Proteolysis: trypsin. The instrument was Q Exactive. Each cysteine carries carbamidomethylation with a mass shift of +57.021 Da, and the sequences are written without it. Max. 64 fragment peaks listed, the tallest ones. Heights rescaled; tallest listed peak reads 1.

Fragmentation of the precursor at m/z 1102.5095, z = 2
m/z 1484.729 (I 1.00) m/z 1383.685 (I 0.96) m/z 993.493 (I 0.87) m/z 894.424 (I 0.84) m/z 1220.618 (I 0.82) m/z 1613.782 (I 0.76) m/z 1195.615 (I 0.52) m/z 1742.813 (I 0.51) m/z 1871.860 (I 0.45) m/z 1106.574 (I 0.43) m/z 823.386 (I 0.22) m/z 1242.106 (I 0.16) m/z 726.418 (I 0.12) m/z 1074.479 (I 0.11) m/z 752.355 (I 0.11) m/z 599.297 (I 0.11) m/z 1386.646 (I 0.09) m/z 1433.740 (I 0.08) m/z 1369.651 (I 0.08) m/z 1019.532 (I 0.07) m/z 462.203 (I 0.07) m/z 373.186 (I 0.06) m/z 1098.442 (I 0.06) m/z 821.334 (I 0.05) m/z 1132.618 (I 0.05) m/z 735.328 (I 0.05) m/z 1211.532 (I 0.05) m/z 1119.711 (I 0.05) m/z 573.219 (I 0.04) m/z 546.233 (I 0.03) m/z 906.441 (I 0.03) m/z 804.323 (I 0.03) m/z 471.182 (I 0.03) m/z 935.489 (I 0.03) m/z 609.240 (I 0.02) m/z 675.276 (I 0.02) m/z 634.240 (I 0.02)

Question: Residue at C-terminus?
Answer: R = arginine.

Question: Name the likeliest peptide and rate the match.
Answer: FGQEEETYNIVAAH(+15.99)GYFGR (0.90)

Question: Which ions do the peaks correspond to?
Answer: 462.203 b4 | 599.297 y5 | 735.328 y6-NH3 | 752.355 y6 | 821.334 b7 | 823.386 y7 | 894.424 y8 | 993.493 y9 | 1098.442 b9 | 1106.574 y10 | 1211.532 b10 | 1220.618 y11 | 1383.685 y12 | 1484.729 y13 | 1613.782 y14 | 1742.813 y15 | 1871.860 y16

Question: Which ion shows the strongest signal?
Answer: m/z 1484.729 is labelled y13, which refers to the last 13 residues (TYNIVAAHGYFGR), charge 1+.